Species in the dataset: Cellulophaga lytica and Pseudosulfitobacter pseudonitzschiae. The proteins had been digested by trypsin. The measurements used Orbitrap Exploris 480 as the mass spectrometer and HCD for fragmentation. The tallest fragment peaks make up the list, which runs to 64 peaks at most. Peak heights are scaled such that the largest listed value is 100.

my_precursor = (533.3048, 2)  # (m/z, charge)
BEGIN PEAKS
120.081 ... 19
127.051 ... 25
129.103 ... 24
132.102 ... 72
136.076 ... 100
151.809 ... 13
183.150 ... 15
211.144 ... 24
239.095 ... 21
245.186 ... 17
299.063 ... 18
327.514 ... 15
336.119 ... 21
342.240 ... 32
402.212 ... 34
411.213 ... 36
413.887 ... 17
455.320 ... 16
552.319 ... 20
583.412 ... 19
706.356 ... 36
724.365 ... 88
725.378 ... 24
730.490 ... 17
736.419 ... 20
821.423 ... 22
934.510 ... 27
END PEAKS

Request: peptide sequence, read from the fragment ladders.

The precursor ion at m/z 533.3048 carries charge 2+, so its neutral mass is 1064.595 Da.

y ladder as read from the C-terminus, with water plus a proton (19.018) as the base:
y1 132.102: +113.084 = L/I
y2 245.186: +113.084 = L/I
y3 342.240: +97.054 = P
y4 455.320: +113.080 = L/I
y5 583.412: +128.092 = K
y6 730.490: +147.078 = F
Beyond the last y ion, up to the whole peptide (MH+): 335.11 = a stretch of undetermined residues

The b ions, taken from the N-terminus, build up from a proton (1.007):
b 336.119: +335.112 = a stretch of undetermined residues
b 724.365: +388.246 = a stretch of undetermined residues
b 821.423: +97.058 = P
b 934.510: +113.087 = L/I
Final b -> MH+ less water: 113.08 = L/I

The steps fix {335.112}FKLPLL, where a mass stands for residues that they leave open. Read L as L or I.

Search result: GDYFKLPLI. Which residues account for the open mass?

335.112 = GDY (calculated 335.112)
Its calculated mass is 1064.591 Da, and the precursor gives 1064.595.

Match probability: 99%
Peak assignments: imm Y (136.076) | b6 (724.365) | y1 (132.102) | b7^2 (411.213) | b6-H2O (706.356) | b7-H2O^2 (402.212) | y3 (342.240) | b8 (934.510) | internal-LP (211.144) | b7 (821.423) | b3 (336.119) | internal-YFKL (552.319) | imm F (120.081) | y5 (583.412) | y6 (730.490) | y2 (245.186) | y4 (455.320) | internal-LP-CO (183.150)